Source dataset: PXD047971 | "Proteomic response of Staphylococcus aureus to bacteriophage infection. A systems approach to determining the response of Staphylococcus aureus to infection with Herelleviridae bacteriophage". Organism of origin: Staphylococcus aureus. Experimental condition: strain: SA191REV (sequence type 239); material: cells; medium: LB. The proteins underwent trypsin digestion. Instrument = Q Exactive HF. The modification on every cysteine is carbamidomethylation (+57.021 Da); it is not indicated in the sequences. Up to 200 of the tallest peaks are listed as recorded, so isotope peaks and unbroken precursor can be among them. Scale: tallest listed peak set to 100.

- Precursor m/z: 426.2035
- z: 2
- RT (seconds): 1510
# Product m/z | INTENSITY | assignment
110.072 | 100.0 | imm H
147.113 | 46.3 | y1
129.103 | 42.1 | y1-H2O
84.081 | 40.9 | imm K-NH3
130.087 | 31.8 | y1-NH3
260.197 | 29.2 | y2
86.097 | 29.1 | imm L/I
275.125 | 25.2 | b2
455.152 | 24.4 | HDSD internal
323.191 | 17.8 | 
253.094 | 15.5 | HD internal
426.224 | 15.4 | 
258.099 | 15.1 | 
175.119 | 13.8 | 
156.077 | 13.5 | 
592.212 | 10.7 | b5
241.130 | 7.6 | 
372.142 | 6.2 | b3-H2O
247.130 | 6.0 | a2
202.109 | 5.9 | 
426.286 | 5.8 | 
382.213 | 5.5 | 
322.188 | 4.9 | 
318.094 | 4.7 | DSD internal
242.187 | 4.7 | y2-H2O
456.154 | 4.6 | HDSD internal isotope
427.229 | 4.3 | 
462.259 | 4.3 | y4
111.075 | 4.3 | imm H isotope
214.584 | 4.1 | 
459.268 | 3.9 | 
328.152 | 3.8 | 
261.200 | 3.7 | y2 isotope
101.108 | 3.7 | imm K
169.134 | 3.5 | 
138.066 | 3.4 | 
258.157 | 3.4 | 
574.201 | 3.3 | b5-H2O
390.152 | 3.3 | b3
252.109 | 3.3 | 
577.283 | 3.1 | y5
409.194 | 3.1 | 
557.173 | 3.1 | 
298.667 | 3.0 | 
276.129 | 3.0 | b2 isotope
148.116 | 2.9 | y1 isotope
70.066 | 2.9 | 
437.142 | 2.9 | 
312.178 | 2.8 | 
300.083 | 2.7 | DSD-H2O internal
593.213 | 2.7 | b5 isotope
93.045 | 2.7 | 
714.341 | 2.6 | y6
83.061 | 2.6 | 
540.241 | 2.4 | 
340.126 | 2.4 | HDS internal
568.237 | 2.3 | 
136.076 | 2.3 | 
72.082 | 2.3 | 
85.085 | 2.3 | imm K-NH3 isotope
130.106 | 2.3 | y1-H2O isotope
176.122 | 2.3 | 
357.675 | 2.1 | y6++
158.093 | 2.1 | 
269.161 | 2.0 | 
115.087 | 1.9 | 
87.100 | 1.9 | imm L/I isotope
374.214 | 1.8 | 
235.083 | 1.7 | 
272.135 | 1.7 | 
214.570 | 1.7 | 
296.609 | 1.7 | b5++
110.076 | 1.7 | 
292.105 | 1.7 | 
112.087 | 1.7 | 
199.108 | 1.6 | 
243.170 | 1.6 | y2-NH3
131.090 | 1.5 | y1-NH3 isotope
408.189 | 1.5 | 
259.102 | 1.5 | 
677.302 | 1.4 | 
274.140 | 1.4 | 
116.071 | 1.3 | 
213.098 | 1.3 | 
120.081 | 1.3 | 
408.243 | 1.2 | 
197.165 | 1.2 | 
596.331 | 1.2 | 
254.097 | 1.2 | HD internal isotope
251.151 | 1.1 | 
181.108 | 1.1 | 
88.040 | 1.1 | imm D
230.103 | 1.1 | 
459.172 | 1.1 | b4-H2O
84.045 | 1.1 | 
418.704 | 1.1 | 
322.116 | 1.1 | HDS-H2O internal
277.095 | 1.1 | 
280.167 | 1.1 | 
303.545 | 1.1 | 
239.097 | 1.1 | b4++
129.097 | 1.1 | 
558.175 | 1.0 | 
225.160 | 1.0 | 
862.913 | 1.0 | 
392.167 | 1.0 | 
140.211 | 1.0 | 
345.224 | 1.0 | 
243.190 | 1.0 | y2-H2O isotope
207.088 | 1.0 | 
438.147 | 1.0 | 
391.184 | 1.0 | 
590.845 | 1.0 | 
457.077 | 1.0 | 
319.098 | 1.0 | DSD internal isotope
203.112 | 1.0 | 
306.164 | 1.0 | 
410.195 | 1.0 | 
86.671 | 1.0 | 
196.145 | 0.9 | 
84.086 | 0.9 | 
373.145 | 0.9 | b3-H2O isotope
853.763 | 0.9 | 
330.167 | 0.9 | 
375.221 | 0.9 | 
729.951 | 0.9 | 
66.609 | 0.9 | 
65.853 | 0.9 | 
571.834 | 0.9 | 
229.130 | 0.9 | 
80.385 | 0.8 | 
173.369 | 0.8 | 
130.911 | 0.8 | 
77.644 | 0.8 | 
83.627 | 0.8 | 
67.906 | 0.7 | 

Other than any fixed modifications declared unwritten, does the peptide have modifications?
No, none to report.

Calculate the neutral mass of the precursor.
The value is 850.392 Da, the product of (m/z − 1.00728) and 2.

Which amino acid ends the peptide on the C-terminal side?
Lysine, written K.

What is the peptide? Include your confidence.
HHDSDLK
Certainty: 0.99

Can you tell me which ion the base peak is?
The ion at m/z 110.072 is imm H, corresponding to the immonium ion of histidine.

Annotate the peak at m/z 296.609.
The m/z 296.609 peak is b5++, meaning the first 5 residues (HHDSD), charge 2+.